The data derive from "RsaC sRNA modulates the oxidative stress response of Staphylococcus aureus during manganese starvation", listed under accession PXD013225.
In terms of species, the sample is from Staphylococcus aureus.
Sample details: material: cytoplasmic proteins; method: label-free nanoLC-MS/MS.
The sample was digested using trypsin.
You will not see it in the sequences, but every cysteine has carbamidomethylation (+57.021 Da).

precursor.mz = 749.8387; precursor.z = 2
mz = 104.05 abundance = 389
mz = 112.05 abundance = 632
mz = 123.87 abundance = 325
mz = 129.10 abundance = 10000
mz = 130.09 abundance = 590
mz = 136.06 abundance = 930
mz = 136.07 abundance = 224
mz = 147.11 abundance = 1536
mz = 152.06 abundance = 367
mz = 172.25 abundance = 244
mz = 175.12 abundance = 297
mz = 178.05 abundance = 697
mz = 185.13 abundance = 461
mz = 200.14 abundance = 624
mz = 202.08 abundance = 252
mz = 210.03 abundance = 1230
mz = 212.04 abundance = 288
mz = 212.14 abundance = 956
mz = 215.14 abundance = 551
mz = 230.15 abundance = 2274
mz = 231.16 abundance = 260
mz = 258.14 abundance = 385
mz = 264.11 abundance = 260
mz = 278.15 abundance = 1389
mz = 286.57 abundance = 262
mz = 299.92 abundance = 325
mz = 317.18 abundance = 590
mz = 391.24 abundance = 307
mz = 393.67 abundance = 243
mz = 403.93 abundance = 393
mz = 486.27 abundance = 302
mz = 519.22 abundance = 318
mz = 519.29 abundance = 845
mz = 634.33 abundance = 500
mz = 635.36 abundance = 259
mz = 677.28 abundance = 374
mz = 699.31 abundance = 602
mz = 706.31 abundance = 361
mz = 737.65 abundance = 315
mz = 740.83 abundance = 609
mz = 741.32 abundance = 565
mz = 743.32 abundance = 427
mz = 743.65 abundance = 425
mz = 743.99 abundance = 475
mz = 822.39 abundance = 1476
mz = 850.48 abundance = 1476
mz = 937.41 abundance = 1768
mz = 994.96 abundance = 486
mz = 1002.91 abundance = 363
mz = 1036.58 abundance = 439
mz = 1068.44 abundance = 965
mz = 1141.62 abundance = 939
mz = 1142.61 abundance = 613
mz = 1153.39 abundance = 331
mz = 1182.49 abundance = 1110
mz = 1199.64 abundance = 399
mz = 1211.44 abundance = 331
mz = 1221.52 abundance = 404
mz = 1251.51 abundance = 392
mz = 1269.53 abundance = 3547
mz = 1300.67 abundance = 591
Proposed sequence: TKSNMDGMDQLMK
Match confidence: 0.99
Other possibilities: none
Molecular formula: C59H103N17O22S3 | Mass error: +0.2 ppm | Backbone bonds with an ion: 11 of 12 | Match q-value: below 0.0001 | From protein: Phosphopentomutase (deoB, P63925)
Ion assignments:
  104.05 imm(M)
  129.10 y1-18
  130.09 y1-17
  147.11 y1
  202.08 internal SN
  212.14 b2-18
  230.15 b2
  278.15 y2
  317.18 b3
  391.24 y3
  519.29 y4
  634.33 y5
  677.28 b6
  699.31 y12^2
  740.83 p-18^2
  741.32 p-17^2
  822.39 y7
  937.41 y8
  1068.44 y9
  1182.49 y10
  1221.52 b11
  1251.51 y11-18
  1269.53 y11